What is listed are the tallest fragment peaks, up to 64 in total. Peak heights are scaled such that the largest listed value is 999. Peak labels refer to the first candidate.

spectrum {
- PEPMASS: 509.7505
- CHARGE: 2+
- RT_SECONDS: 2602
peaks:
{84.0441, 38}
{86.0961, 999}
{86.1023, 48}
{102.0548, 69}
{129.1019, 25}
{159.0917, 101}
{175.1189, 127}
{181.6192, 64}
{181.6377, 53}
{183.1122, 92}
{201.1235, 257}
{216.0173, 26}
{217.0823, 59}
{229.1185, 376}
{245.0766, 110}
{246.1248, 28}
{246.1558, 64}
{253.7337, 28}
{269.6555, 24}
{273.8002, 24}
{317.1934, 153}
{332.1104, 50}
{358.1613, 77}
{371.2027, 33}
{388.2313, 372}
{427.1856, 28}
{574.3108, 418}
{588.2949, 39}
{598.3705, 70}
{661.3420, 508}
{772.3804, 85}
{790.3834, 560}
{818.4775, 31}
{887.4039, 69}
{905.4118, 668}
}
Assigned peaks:
ion	m/z
immonium E-H2O	84.0441
immonium L/I	86.0961
immonium E	102.0548
immonium W	159.0917
y_1	175.1189
a_2	201.1235
internal ES	217.0823
b_2	229.1185
internal DE	245.0766
y_2	246.1558
y_3	317.1934
internal DES	332.1104
b_3	358.1613
y_4-NH3	371.2027
y_4	388.2313
b_4-H2O	427.1856
y_5	574.3108
y_6	661.3420
y_7-H2O	772.3804
y_7	790.3834
y_8-H2O	887.4039
y_8	905.4118
Top candidate: IDESWAAAR
Confidence: 99%
Molecular formula: C44H67N13O15 | Explained intensity: 90% | Bonds covered: 8 of 8 | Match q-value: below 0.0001 | Measured neutral mass: 1017.486 Da | Order not fixed by the main ion series: none

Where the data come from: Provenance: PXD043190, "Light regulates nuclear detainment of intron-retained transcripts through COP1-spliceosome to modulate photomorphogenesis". Origin (species): Arabidopsis thaliana. Experimental condition: genotype: DCS1 overexpression (YFP tag); treatment: immunoprecipitation bait DCS1 (YFP tag). Digestion of the proteins employed trypsin. The fragmentation method was HCD, and the measurements were made on Orbitrap Fusion.